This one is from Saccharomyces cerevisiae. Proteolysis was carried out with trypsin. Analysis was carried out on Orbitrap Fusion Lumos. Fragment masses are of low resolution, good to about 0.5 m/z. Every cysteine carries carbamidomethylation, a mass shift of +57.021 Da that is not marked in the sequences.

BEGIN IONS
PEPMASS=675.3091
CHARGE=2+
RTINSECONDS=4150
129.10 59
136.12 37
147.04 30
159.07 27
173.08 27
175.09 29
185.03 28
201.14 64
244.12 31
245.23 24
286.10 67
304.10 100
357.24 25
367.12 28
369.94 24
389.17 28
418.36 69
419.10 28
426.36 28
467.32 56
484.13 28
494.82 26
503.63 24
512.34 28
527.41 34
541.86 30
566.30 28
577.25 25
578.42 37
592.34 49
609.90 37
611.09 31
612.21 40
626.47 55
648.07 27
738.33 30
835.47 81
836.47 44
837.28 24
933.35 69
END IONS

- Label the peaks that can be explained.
  147.04 is y1, 244.12 is y2, 419.10 is y7^2, 933.35 is y8, 467.32 is y8^2, 304.10 is b3, 129.10 is y1-18, 512.34 is y5-98, 738.33 is y7-98, 835.47 is y8-98, 286.10 is b3-18, 389.17 is a4, 626.47 is parent-98^2, 836.47 is y8-98 isotope

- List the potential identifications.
  TSDIPPEAQS[Phospho]PK (confidence 99%)

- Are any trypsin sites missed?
  No, none.